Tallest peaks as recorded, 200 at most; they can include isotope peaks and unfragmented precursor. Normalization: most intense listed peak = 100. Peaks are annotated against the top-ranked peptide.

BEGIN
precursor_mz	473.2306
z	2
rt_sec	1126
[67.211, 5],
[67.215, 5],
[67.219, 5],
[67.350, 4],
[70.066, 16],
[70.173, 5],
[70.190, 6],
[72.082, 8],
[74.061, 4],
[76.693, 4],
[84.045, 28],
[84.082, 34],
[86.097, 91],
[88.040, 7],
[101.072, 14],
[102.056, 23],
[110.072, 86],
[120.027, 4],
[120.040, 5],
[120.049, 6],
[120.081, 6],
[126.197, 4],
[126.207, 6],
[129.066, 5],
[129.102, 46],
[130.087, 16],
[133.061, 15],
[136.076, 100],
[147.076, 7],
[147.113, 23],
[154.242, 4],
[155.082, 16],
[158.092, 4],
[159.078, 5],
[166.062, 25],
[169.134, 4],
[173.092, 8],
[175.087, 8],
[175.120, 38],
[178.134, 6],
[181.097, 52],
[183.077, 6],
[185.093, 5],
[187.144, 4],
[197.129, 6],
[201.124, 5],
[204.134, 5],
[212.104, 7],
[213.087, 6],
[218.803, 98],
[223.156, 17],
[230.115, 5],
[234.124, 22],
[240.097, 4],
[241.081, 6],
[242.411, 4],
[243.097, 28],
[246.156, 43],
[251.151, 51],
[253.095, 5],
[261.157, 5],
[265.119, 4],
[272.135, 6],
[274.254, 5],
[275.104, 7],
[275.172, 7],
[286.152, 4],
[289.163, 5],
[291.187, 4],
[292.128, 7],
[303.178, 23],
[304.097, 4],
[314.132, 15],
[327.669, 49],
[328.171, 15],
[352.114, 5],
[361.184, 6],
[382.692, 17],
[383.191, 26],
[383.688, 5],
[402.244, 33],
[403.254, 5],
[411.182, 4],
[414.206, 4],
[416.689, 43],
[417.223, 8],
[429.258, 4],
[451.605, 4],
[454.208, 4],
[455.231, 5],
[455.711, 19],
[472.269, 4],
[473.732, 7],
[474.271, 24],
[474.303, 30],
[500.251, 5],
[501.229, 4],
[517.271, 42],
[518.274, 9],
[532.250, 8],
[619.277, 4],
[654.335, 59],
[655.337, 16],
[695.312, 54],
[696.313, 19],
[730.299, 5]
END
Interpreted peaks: 175.120 = y1 +R; 289.163 = y2 +N; 417.223 = y3 +Q; 532.250 = y4 +D; 695.312 = y5 +Y; 416.689 = y6++ +H; 251.151 = b2 +LH; 158.092 = y1-NH3; 272.135 = y2-NH3; 223.156 = a2; 84.045 = Imm-Q-NH3; 86.097 = Imm-L/I; 88.040 = Imm-D; 101.072 = Imm-Q; 110.072 = Imm-H; 136.076 = Imm-Y; 696.313 = y5 isotope
Candidate sequences:
  LHYDQNR | confident
Mods: none; Calculated monoisotopic mass: 944.4464 Da; Share of listed intensity explained: 33%; Backbone bonds with an ion: 6 of 6; Source protein: [F-actin]-monooxygenase Mical (Mical, Q86BA1); Taxon: Drosophila melanogaster; Order taken from the database: none

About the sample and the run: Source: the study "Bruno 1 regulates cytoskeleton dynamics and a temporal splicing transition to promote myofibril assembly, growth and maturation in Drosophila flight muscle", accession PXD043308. The sample is from Drosophila melanogaster. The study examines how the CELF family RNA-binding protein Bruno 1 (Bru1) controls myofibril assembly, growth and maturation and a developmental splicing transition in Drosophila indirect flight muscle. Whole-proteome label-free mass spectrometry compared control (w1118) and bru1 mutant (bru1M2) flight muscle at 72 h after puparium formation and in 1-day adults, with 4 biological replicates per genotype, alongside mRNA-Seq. Experimental condition: material: flight muscle. The peptides result from digestion with trypsin. Fragmentation: HCD; instrument: Q Exactive HF.